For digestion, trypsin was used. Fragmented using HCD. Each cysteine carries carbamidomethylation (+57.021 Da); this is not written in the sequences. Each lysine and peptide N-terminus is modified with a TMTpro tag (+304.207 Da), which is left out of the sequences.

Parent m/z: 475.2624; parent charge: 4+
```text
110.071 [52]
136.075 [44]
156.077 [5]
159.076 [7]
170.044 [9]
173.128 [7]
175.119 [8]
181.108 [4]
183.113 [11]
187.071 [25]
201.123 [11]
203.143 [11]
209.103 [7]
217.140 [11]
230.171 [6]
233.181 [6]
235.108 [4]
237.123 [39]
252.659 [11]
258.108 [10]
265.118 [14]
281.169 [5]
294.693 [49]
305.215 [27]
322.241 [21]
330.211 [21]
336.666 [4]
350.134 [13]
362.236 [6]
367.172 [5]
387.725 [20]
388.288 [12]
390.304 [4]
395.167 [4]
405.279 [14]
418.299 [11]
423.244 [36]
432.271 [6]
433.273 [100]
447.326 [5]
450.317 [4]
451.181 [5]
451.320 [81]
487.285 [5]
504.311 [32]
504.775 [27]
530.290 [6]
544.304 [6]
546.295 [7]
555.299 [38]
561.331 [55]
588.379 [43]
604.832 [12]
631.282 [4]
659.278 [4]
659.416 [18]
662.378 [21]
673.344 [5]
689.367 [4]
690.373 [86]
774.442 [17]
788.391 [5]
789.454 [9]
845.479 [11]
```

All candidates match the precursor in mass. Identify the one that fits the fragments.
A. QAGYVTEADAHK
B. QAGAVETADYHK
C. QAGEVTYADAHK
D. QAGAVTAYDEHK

Which one? C, QAGEVTYADAHK. Number of matched b and y ions: 12 for A, 6 for B, 16 for C and 6 for D.

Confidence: 0.99
Fragment ions: 110.071 (imm(H)); 136.075 (imm(Y)); 159.076 (internal GE-CO); 173.128 (internal VT-CO); 181.108 (internal AH-CO); 183.113 (internal VT-H2O); 187.071 (internal GE); 201.123 (internal VT); 209.103 (internal AH); 235.108 (internal YA); 237.123 (internal TY-CO); 258.108 (internal AGE); 265.118 (internal TY); 294.693 (y2 2+); 305.215 (tag ion); 330.211 (y3 2+); 350.134 (internal YAD); 387.725 (y4 2+); 395.167 (internal ADAH); 405.279 (a1); 423.244 (y5 2+); 433.273 (b1); 451.181 (internal TYAD); 451.320 (y1); 487.285 (b2-NH3); 504.311 (b2); 504.775 (y6 2+); 544.304 (b3-NH3); 546.295 (y7-H2O 2+); 555.299 (y7 2+); 561.331 (b3); 588.379 (y2); 604.832 (y8 2+); 659.416 (y3); 662.378 (a4); 673.344 (b4-NH3); 690.373 (b4); 774.442 (y4); 845.479 (y5)